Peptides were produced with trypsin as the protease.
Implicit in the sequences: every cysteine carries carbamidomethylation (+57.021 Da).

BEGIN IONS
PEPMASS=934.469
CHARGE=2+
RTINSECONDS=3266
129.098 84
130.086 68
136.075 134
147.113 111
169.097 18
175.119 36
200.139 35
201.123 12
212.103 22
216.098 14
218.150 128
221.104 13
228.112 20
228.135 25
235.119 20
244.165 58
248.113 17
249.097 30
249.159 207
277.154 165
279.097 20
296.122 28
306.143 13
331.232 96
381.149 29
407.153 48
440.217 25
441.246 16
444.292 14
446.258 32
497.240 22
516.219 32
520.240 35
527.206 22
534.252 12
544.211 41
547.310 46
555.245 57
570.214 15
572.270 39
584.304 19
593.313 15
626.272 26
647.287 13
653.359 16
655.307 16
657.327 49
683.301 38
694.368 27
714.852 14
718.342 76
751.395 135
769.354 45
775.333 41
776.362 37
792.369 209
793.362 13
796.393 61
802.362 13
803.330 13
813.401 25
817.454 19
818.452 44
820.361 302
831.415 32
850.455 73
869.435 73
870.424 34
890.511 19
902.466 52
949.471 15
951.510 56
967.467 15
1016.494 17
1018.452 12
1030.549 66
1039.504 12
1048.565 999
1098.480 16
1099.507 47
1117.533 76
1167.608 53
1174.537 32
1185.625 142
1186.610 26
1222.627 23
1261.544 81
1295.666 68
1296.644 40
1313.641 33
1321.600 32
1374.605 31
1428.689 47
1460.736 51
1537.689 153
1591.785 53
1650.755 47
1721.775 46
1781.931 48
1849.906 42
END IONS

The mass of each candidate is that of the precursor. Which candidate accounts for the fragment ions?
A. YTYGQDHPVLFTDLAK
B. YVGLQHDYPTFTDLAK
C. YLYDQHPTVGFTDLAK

C fits best. Per candidate, the matched b and y ions number 11 for A, 13 for B and 28 for C.

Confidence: secure, 99%
Annotation: 147.113: y1 | 218.150: y2 | 331.232: y3 | 446.258: y4 | 547.310: y5 | 694.368: y6 | 751.395: y7 | 850.455: y8 | 951.510: y9 | 1048.565: y10 | 1185.625: y11 | 593.313: y11++ | 1428.689: y13 | 714.852: y13++ | 1591.785: y14 | 796.393: y14++ | 277.154: b2 | 440.217: b3 | 555.245: b4 | 683.301: b5 | 820.361: b6 | 1018.452: b8 | 1117.533: b9 | 1174.537: b10 | 1321.600: b11 | 1537.689: b13 | 769.354: b13++ | 1650.755: b14 | 130.086: y1-NH3 | 200.139: y2-H2O | 201.123: y2-NH3 | 1030.549: y10-H2O | 1167.608: y11-H2O | 584.304: y11-H2O++ | 1295.666: y12-H2O | 1296.644: y12-NH3 | 802.362: b6-H2O | 803.330: b6-NH3 | 1099.507: b9-H2O | 249.159: a2 | 655.307: a5 | 792.369: a6 | 235.119: HP internal | 279.097: YD internal | 306.143: GFT internal | 381.149: DQH internal | 407.153: YDQ internal | 520.240: LYDQ internal | 544.211: YDQH internal | 136.075: imm Y